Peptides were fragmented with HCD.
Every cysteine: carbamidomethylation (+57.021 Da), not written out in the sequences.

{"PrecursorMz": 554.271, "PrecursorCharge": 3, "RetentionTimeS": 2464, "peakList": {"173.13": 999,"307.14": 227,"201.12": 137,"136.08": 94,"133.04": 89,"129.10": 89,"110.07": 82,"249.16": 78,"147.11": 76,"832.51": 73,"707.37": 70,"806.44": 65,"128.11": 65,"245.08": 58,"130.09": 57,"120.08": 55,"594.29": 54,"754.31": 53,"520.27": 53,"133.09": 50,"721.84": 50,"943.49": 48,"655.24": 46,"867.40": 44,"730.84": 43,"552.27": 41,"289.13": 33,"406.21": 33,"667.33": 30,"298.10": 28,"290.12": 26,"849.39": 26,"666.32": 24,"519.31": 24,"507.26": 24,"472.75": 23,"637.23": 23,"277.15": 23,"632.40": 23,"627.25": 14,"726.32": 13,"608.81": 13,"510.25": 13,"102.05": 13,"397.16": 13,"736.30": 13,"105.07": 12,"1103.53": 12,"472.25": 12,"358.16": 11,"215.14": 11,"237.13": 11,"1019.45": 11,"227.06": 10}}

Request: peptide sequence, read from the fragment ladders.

Charge 3+ and m/z 554.271 put the neutral mass of the precursor at 1659.791 Da.

y series from the C-terminal end, starting value H2O + H+ (19.018):
y1 147.11: +128.09 = K
y2 307.14: +160.03 = C(+57.02)
y3 406.21: +99.07 = V
y4 507.26: +101.05 = T
y5 594.29: +87.03 = S
y6 707.37: +113.08 = L/I
y7 806.44: +99.07 = V
y8 943.49: +137.05 = H
y9 1103.53: +160.04 = C(+57.02)
Spacing between the final y ion and MH+: 557.27 = a gap, left open

Partial sequence: <557.27>CHVLSTVCK. Read L as L or I.

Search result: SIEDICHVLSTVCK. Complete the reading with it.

- SIEDI: calculated 557.270, observed 557.27
Whole peptide: calculated 1659.796 Da, measured 1659.791.

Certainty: very high
Fragment matches:
102.05 E immonium
110.07 H immonium
129.10 y1-H2O
130.09 y1-NH3
133.04 C(cam) immonium
147.11 y1
173.13 a2
201.12 b2
227.06 internal-ED-H2O
237.13 internal-HV
245.08 internal-ED
289.13 y5-NH3²⁺
290.12 y2-NH3
298.10 internal-CH
307.14 y2
358.16 internal-IED
397.16 internal-CHV
406.21 y3
472.25 y8²⁺
507.26 y4
510.25 internal-ICHV
552.27 y9²⁺
594.29 y5
608.81 y10²⁺
666.32 y11²⁺
707.37 y6
721.84 y12-H2O²⁺
730.84 y12²⁺
806.44 y7
943.49 y8
1103.53 y9